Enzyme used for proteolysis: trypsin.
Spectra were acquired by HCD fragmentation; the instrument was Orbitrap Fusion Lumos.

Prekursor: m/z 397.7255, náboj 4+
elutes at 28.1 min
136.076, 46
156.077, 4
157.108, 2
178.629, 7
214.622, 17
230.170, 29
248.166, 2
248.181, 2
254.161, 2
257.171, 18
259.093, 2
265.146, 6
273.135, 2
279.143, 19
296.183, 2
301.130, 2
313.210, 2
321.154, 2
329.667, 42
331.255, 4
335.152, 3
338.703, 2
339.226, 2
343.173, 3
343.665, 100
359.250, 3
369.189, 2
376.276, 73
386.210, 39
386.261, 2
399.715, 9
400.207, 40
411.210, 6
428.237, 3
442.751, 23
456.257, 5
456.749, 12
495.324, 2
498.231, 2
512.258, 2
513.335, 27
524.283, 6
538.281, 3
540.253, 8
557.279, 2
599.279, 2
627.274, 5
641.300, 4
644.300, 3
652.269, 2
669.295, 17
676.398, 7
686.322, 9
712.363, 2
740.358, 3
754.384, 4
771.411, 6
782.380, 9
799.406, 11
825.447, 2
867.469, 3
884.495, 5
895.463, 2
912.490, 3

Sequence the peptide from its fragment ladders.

The neutral mass of the precursor (m/z 397.7255, 4+) is 1586.873 Da.

Take water plus a proton (19.018) as the start and read the y series from the C-terminus:
y1 376.276: +357.258 = K(+229.16)
y2 513.335: +137.059 = H
y3 676.398: +163.063 = Y
From the last y ion to the whole peptide (MH+): 911.48 = a stretch of undetermined residues

b series, read from the N-terminus, beginning at a proton (1.007):
b2 313.210: +312.203 = possibly R + R
b3 428.237: +115.027 = D
b4 557.279: +129.042 = E
b5 686.322: +129.043 = E
b6 799.406: +113.084 = L/I
b7 912.490: +113.084 = L/I
Gap between the last b ion and the whole peptide (MH+, less water): 657.38 = a stretch of undetermined residues

Combined: (312.203 Da)DEELLYHK(tmt). These steps give only the mass of each gap. I and L are not distinguished.

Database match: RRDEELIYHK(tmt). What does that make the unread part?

Gap 312.203 -> RR (312.202)
Total: 1586.873 Da calculated, 1586.873 Da from the precursor.

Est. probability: 0.99
Interpreted peaks:
- 343.665: b5++
- 376.276: y1
- 136.076: imm. Y
- 400.207: b6++
- 230.170: intact tag
- 513.335: y2
- 279.143: b4++
- 257.171: y2++
- 214.622: b3++
- 669.295: b5-NH3
- 456.749: b7++
- 799.406: b6
- 686.322: b5
- 782.380: b6-NH3
- 540.253: b4-NH3
- 676.398: y3
- 771.411: a6
- 411.210: b3-NH3
- 884.495: a7
- 912.490: b7
- 428.237: b3
- 538.281: b8++
- 359.250: y1-NH3
- 335.152: b5-NH3++
- 301.130: internal YH
- 157.108: b2++
- 338.703: y3++
- 895.463: b7-NH3
- 273.135: internal YH-CO
- 313.210: b2
- 259.093: internal EE
- 557.279: b4
- 296.183: b2-NH3
- 495.324: y2-H2O